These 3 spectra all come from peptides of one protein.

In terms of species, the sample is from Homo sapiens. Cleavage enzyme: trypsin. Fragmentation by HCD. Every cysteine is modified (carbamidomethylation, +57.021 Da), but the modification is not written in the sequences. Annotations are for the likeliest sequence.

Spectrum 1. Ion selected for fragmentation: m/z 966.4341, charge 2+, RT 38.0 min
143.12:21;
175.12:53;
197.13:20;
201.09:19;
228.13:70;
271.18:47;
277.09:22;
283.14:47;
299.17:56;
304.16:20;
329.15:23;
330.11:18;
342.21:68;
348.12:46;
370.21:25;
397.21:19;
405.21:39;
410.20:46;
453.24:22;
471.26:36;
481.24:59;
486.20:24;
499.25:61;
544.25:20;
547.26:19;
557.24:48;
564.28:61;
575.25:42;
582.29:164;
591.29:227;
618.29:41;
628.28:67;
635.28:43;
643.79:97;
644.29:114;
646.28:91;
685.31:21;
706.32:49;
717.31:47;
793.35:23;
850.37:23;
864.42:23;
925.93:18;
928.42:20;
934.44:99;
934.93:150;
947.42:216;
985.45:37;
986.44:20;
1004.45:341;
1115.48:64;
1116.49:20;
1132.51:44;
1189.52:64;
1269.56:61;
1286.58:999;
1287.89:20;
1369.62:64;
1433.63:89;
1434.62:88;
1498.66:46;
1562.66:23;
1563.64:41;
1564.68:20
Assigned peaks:
1286.58	y12
1004.45	y9
591.29	y4
947.42	y8
582.29	b7-64
934.93	precursor-64(2+) iso1
644.29	y12(2+) iso1
934.44	precursor-64(2+)
643.79	y12(2+)
646.28	b7
228.13	b3
342.21	a5
628.28	b7-18
1115.48	y10-17
1369.62	y13-64
1189.52	y11
499.25	b6
1269.56	y12-17
481.24	b6-18
299.17	b4
175.12	y1
706.32	y5
271.18	a4
283.14	int(PGQ)
717.31	y13(2+)
1498.66	y14-64
348.12	int(AEM[Oxidation])
1132.51	y10
635.28	y12-17(2+)
618.29	a7
405.21	y3
985.45	b11
471.26	a6
370.21	b5
329.15	int(GAAE)
850.37	y7
864.42	b10-64
793.35	y6
1562.66	y14
277.09	int(EM[Oxidation])
685.31	y13-64(2+)
143.12	a2
928.42	b10
986.44	y9-18
304.16	y2
201.09	int(AE)
330.11	int(AEM[Oxidation]-18)
Ranked matches:
  GLGAAEM[Oxidation]PGQGPGSDWTER [almost certain]

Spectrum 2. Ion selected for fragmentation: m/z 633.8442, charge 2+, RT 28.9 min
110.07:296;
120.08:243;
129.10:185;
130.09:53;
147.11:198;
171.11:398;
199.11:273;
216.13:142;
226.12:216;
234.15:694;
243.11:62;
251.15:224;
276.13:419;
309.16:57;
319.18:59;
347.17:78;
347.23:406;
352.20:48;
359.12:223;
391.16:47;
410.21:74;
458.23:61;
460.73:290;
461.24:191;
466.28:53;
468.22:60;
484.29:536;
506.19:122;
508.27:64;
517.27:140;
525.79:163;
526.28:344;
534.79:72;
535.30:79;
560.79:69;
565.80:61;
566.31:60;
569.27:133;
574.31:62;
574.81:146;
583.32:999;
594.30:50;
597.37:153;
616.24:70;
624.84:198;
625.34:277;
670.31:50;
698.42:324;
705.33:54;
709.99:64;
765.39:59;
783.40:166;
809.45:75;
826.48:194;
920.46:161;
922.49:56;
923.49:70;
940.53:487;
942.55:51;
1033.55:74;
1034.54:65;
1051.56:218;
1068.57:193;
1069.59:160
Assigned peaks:
583.32	y10(2+)
234.15	y2
484.29	y4
940.53	y8
347.23	y3
171.11	a2
526.28	y9-17(2+)
698.42	y6
110.07	H immonium
460.73	b8(2+)
625.34	precursor-17(2+)
199.11	b2
251.15	int(IH)
1051.56	y9-17
226.12	int(PQ)
624.84	precursor-18(2+)
147.11	y1
826.48	y7
129.10	y1-18
783.40	b7
525.79	y9-18(2+)
920.46	b8
597.37	y5
574.81	y10-17(2+)
216.13	y2-18
517.27	b9(2+)
569.27	b5
535.30	y9(2+) iso1
809.45	y7-17
1033.55	b9
534.79	y9(2+)
923.49	y8-17
560.79	b10(2+)
508.27	b9-18(2+)
243.11	int(QN)
574.31	y10-18(2+)
468.22	int(PQNQ)
765.39	b7-18
309.16	b3-18
130.09	y1-17
466.28	y4-18
670.31	b6
352.20	int(TIH)
Ranked matches:
  TPQNQTIHLSK [almost certain]

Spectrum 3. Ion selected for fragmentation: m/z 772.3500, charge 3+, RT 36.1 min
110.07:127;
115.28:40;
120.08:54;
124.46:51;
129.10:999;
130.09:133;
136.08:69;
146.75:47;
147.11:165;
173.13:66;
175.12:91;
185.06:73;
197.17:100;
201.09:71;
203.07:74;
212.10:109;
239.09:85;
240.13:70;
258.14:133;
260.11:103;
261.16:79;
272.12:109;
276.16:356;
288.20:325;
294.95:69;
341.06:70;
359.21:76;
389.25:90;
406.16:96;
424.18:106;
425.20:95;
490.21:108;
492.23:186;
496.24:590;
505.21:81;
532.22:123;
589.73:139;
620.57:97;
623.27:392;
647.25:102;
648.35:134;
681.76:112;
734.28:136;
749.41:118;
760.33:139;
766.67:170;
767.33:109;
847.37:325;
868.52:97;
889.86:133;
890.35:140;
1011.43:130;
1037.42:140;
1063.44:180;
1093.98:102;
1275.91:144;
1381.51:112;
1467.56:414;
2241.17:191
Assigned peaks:
129.10	y1-18
1467.56	y13
623.27	y5
276.16	y2
847.37	y7
492.23	y4
1063.44	y9
766.67	precursor-17(3+)
147.11	y1
1037.42	y18(2+)
760.33	y6
589.73	y10(2+)
734.28	y13(2+)
648.35	b5
258.14	y2-18
889.86	y16-17(2+)
130.09	y1-17
1011.43	b18-18(2+)
110.07	H immonium
532.22	y9(2+)
749.41	b6
681.76	y12-18(2+)
424.18	y7(2+)
260.11	int(MQ)
647.25	y11(2+)
1093.98	y19(2+)
389.25	b3
261.16	int(LF)
203.07	int(SD)
185.06	int(SD-18)
120.08	F immonium
Ranked matches:
  KLFMQTVSSDDSESHMSEEK [highly likely]

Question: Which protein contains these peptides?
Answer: Protein FAM216A (FAM216A, Q8WUB2).

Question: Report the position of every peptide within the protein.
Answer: GLGAAEMPGQGPGSDWTER (12-30), TPQNQTIHLSK (83-93), KLFMQTVSSDDSESHMSEEK (229-248).

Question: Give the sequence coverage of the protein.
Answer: The sequence coverage is 50 of 273 residues, equal to 18%.